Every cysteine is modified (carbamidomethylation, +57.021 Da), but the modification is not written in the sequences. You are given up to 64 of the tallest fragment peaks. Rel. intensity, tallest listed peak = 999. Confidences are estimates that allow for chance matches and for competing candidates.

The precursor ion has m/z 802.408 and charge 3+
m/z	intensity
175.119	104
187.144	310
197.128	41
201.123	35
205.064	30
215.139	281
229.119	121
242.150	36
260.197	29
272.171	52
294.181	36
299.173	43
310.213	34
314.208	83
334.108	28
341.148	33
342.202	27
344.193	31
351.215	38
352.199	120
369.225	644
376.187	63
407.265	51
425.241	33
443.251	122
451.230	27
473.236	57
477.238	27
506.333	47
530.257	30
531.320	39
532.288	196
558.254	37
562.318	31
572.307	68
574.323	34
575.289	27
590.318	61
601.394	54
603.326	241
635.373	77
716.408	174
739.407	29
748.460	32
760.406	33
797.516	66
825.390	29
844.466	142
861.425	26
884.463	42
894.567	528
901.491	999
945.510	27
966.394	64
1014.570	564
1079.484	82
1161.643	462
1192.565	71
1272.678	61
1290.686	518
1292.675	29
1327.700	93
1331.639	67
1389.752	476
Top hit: GM[+15.9949]EAFLTIAQGSCEPPVLVELK [0.90]
Modified residues: oxidation on M2; Intensity explained: 11%; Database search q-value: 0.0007; Source protein: Cytosol aminopeptidase domain-containing protein (g.27273, A0A1B6GLC1); Residues: 159-180
Identified fragments:
175.119	104	?
187.144	310	?
197.128	41	?
201.123	35	?
205.064	30	b2
215.139	281	?
229.119	121	?
242.150	36	?
260.197	29	y2
272.171	52	?
294.181	36	?
299.173	43	?
310.213	34	?
314.208	83	?
334.108	28	b3
341.148	33	b4-CH4SO
342.202	27	?
344.193	31	?
351.215	38	?
352.199	120	?
369.225	644	?
376.187	63	?
407.265	51	?
425.241	33	?
443.251	122	?
451.230	27	?
473.236	57	?
477.238	27	?
506.333	47	?
530.257	30	?
531.320	39	?
532.288	196	?
558.254	37	?
562.318	31	?
572.307	68	?
574.323	34	?
575.289	27	?
590.318	61	?
601.394	54	y5
603.326	241	?
635.373	77	?
716.408	174	?
739.407	29	?
748.460	32	?
760.406	33	?
797.516	66	y7
825.390	29	?
844.466	142	?
861.425	26	b8-H2O
884.463	42	?
894.567	528	y8
901.491	999	?
945.510	27	?
966.394	64	?
1014.570	564	?
1079.484	82	?
1161.643	462	?
1192.565	71	?
1272.678	61	?
1290.686	518	?
1292.675	29	?
1327.700	93	y12
1331.639	67	?
1389.752	476	?

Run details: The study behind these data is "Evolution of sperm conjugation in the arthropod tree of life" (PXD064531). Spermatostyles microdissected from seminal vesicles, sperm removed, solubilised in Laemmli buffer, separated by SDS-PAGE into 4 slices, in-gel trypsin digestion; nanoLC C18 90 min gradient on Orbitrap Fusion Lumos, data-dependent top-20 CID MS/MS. The sample: organism: Cuerna striata; material: spermatostyles (pooled from several males); extract: SDS-PAGE gel slice, in-gel tryptic digest; fraction: gel slice 3. Proteins were digested with trypsin. Data acquired on Orbitrap Fusion Lumos.